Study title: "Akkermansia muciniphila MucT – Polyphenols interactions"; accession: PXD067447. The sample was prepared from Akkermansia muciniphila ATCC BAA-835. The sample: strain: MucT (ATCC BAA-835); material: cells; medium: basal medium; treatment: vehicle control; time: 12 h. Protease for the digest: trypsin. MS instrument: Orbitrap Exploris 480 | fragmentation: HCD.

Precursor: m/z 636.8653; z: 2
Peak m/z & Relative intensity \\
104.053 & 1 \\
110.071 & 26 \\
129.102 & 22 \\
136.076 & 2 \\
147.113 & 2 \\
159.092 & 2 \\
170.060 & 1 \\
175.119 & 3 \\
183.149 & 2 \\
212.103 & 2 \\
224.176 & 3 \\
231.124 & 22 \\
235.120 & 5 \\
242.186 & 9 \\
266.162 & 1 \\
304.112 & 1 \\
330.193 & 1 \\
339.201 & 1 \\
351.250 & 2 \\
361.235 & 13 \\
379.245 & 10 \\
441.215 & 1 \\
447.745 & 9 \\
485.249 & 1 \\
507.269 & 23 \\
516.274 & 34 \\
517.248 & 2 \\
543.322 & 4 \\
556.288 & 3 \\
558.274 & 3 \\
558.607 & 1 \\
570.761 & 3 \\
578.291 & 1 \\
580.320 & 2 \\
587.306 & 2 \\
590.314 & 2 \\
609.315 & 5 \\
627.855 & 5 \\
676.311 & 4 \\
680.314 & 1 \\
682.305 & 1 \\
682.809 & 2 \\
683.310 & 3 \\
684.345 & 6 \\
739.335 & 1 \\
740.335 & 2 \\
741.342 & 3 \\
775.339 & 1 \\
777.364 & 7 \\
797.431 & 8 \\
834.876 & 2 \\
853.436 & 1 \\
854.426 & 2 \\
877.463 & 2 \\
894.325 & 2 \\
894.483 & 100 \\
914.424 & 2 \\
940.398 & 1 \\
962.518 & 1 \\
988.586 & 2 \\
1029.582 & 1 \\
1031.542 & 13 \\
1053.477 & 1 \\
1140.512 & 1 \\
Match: LKHPLQAYFR
Conf.: almost certain, 99%
PTMs: none
Elemental formula: C61H93N17O13
Calculated monoisotopic mass: 1271.7139 Da
Precursor error: +1.7 ppm
Matched intensity: 64%
Cleavages seen: 8 of 9
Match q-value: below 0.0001
Source protein: FeS assembly protein SufB (Amuc_0488, B2UNV6)
Position in protein: 207-216
Neutral mass: 1271.716 Da
Order taken from the database: Y8-F9
Interpreted peaks: 110.071 immonium H; 136.076 immonium Y; 175.119 y1; 224.176 b2-H2O; 235.120 int HP; 242.186 b2; 266.162 int KH; 339.201 int PLQ; 351.250 a3; 361.235 b3-H2O; 379.245 b3; 447.745 y7²⁺; 485.249 y3; 516.274 y8²⁺; 556.288 y4; 580.320 y9²⁺; 627.855 p-H2O²⁺; 684.345 y5; 797.431 y6; 877.463 y7-NH3; 894.483 y7; 1031.542 y8
Probable second peptide in the scan: MKNQEIHLPTPNPEHPYGGGNGR [z=4] - 517.248 y6; 680.314 y7; 777.364 y8; 914.424 y9; 1140.512 y11